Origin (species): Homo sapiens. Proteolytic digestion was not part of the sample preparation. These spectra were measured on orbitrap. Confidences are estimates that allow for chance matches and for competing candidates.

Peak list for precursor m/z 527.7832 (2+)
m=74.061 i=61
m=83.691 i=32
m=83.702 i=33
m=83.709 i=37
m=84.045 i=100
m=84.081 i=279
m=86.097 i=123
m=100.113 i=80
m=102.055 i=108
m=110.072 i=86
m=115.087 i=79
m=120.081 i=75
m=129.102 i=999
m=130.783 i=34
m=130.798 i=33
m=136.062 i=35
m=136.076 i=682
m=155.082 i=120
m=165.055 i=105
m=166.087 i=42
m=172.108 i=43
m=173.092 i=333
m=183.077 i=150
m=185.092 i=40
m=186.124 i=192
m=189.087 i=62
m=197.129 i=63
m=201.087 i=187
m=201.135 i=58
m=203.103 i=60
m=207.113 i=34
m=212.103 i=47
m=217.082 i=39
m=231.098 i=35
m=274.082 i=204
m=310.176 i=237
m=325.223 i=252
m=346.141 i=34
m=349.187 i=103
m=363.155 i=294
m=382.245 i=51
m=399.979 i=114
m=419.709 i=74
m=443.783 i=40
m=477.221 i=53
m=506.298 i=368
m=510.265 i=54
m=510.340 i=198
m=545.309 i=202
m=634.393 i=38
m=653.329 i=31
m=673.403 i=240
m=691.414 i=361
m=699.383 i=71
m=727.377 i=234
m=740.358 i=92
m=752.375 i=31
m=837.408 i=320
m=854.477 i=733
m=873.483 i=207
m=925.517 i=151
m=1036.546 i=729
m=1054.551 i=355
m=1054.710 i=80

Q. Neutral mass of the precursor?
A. 1053.552 Da, i.e. (m/z − 1.00728) × 2.

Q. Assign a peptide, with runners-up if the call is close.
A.
1. EAYGKPVKY (0.99)

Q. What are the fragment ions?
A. 84.045 (immonium E-H2O), 84.081 (immonium K-NH3), 102.055 (a1), 136.076 (immonium Y), 173.092 (a2), 183.077 (b2-H2O), 201.087 (b2), 310.176 (y2), 325.223 (internal-KPV), 346.141 (b3-H2O), 349.187 (internal-YGK), 382.245 (internal-GKPV), 506.298 (y4), 634.393 (y5), 691.414 (y6), 727.377 (b7-H2O), 854.477 (y7), 873.483 (b8), 925.517 (y8)

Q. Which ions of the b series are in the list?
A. b2 and b8.

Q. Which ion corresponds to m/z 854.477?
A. m/z 854.477 is y7: the last 7 residues (YGKPVKY), charge 1+.

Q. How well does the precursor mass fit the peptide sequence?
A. +2.2 ppm, based on a calculated m/z of 527.7820.